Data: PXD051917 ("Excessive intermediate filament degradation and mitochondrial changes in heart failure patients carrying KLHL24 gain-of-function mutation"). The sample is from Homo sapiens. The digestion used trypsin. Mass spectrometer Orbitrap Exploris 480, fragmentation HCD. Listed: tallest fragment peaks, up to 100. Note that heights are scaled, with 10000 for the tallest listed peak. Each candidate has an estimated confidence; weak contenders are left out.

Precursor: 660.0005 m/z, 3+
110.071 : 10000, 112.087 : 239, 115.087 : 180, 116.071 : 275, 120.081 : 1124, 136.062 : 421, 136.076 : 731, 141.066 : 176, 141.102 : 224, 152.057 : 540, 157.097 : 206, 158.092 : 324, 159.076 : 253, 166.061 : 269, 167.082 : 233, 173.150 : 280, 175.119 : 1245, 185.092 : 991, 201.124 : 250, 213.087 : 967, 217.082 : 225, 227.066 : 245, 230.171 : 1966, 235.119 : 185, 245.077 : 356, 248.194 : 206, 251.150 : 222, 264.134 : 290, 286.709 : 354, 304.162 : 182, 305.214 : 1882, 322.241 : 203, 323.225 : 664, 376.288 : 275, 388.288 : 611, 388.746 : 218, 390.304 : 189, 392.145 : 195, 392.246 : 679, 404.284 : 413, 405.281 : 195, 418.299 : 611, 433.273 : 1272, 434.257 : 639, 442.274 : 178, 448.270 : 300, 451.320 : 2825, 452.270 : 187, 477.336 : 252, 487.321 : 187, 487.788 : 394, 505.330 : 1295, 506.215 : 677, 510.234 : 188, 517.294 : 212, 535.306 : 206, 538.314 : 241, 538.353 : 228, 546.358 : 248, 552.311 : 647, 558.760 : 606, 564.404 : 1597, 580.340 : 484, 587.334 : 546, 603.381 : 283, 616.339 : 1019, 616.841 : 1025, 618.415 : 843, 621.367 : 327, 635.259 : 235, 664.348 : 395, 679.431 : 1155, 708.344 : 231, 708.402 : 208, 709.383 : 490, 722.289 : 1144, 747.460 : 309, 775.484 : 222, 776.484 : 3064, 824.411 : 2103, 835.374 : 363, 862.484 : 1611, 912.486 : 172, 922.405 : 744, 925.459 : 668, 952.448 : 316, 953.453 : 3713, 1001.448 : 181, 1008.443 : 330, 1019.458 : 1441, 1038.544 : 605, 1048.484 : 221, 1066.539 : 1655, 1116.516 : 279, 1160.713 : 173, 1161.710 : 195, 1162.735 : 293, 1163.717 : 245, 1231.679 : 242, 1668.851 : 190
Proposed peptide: [TMTpro]-SILEDPPSISEGC[Carbamidomethyl]GGR
Confidence in the match: very high
PTMs: a TMTpro tag on the N-terminus and carbamidomethylation on C13 | Molecular formula: C76[13C]7H137N21[15N]2O30S | Share of listed intensity explained: 21% | Bond coverage: 12 of 15 | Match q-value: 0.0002 | Source protein: Integrator complex subunit 13 (INTS13, Q9NVM9) | Location: 394-409 | Observed mass: 1976.980 Da | Residues whose order the peaks leave open: G12-G15
Fragment annotation:
112.09,imm. R-NH3
158.09,y(1)-NH3
175.12,y(1)
305.21,whole tag
392.25,b(1)
477.34,a(2)
487.32,b(2)-H2O
505.33,b(2)
506.22,y(5)
510.23,y(10)++
558.76,y(11)++
618.42,b(3)
635.26,y(6)
722.29,y(7)
747.46,b(4)
835.37,y(8)
862.48,b(5)
922.41,y(9)
1001.45,y(10)-H2O
1019.46,y(10)
1116.52,y(11)
Probable co-eluting peptide: [TMTpro]-QFEDELHPDLK[TMTpro], 3+, precursor 660.36. Ions: y(1) 451.32, y(2) 564.40, b(2) 580.34, y(3) 679.43, b(3) 709.38, y(4) 776.48, b(4) 824.41, b(5) 953.45, b(6) 1066.54